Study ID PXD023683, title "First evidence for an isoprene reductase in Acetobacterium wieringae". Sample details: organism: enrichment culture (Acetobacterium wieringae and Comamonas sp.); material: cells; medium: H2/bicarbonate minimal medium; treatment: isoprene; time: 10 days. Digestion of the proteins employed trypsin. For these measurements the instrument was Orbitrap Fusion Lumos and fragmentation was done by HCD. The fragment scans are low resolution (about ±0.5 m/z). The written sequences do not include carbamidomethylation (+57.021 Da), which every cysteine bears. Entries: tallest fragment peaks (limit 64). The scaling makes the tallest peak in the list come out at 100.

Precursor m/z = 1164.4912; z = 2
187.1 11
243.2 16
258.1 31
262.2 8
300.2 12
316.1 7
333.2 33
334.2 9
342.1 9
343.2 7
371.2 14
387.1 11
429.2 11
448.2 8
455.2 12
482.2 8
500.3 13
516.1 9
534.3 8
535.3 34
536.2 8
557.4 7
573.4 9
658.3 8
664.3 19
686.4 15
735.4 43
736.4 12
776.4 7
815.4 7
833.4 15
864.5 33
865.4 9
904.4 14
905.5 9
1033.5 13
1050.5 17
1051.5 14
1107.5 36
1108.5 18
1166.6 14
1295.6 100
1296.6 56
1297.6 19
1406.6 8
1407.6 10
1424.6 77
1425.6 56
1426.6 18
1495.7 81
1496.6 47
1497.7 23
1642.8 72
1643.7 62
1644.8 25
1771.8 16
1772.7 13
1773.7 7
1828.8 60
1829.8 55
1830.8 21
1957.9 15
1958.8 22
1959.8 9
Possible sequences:
1. AGELEGEFAEMGGWEAESDASR	near certain, 99%
Formula: C97H142N26O39S | Precursor error: +1.3 ppm | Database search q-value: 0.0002 | Order taken from the database: A1-E3, M11-G12, S21-R22
Marked peaks: 258.1: b3, 262.2: y2, 316.1: y3-17, 333.2: y3, 371.2: b4, 448.2: y4, 482.2: b5-18, 500.3: b5, 535.3: y5, 536.2: y5 M+1, 557.4: b6, 658.3: a7, 664.3: y6, 686.4: b7, 735.4: y7, 736.4: y7 M+1, 815.4: b8-18, 833.4: b8, 864.5: y8, 865.4: y8 M+1, 904.4: b9, 905.5: b9 M+1, 1033.5: b10, 1050.5: y9, 1051.5: y9 M+1, 1107.5: y10, 1108.5: y10 M+1, 1295.6: y12, 1296.6: y12 M+1, 1406.6: y13-18, 1407.6: y13-17, 1424.6: y13, 1425.6: y13 M+1, 1495.7: y14, 1496.6: y14 M+1, 1642.8: y15, 1643.7: y15 M+1, 1771.8: y16, 1772.7: y16 M+1, 1828.8: y17, 1829.8: y17 M+1, 1957.9: y18, 1958.8: y18 M+1